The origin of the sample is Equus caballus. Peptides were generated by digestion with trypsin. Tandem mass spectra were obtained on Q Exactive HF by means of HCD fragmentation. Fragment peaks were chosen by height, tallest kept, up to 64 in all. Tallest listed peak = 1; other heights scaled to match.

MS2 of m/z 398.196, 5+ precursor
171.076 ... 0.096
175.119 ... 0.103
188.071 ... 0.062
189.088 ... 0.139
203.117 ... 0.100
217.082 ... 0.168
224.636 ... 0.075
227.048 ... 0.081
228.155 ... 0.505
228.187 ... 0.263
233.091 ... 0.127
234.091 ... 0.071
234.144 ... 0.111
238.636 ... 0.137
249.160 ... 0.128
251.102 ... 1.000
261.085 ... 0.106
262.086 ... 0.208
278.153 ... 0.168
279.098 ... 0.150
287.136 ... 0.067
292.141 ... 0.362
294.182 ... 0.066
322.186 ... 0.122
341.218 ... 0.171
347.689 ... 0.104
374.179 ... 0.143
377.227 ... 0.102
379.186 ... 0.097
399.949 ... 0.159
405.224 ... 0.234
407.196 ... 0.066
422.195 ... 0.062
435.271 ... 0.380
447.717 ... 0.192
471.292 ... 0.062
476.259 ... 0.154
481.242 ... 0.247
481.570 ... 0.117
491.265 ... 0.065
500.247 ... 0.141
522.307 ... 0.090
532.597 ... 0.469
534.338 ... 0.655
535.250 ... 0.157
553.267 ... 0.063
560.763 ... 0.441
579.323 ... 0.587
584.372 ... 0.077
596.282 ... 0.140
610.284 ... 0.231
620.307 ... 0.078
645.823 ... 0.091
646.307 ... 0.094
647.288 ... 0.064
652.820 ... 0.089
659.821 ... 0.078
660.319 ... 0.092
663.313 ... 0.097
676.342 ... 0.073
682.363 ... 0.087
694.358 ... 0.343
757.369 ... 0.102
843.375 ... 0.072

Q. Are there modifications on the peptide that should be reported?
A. No, there is none to report.

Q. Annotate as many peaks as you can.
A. a2 (251.10), b2-H2O (261.09), y2 (278.15), b2 (279.10), int(PGH) (292.14), int(HLA) (322.19), y9+++ (374.18), y3 (377.23), y6++ (379.19), int(LPGH) (405.22), y7++ (447.72), int(PGHLA) (476.26), y12+++ (481.24), y4 (491.27), y13+++ (500.25), y14+++ (532.60), y9++ (560.76), y10++ (596.28), y5 (620.31), y11++ (652.82), y6 (757.37)

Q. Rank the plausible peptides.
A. DYLPGHLAPEHHENVMK - 99%

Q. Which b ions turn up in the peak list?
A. b2.

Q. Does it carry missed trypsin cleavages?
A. Missed cleavages: none.

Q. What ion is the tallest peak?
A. Ion a2 is the peak at m/z 251.102: the first 2 residues (DY), charge 1+, minus CO.